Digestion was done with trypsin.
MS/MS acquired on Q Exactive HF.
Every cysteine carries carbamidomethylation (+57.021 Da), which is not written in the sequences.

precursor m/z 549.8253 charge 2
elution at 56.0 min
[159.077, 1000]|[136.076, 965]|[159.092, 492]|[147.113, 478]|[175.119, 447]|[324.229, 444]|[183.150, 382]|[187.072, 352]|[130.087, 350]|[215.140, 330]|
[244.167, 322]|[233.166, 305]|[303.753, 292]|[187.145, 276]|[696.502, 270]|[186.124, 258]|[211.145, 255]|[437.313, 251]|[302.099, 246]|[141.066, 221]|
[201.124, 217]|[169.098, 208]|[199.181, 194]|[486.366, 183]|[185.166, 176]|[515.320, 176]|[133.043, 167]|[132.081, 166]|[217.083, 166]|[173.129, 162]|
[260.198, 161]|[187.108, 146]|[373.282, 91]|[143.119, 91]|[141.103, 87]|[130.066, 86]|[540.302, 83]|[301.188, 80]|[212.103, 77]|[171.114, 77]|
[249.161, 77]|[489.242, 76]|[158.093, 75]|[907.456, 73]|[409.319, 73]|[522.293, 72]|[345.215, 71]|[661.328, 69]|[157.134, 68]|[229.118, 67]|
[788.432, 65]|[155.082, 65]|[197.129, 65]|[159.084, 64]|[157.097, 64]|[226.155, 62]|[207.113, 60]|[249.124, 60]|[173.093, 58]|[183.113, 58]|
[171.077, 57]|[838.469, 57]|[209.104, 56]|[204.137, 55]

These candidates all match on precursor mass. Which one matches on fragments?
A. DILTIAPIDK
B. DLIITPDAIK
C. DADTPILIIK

C (DADTPILIIK). Matched fragment ions of the b and y series: 2 for A, 3 for B and 7 for C.

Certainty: 99%
What each peak is: y1-NH3 (130.087), y1 (147.113), a2 (159.077), b2 (187.072), y2 (260.198), b3 (302.099), PIL internal (324.229), y3 (373.282), PILI internal (437.313), y4 (486.366), y6 (696.502)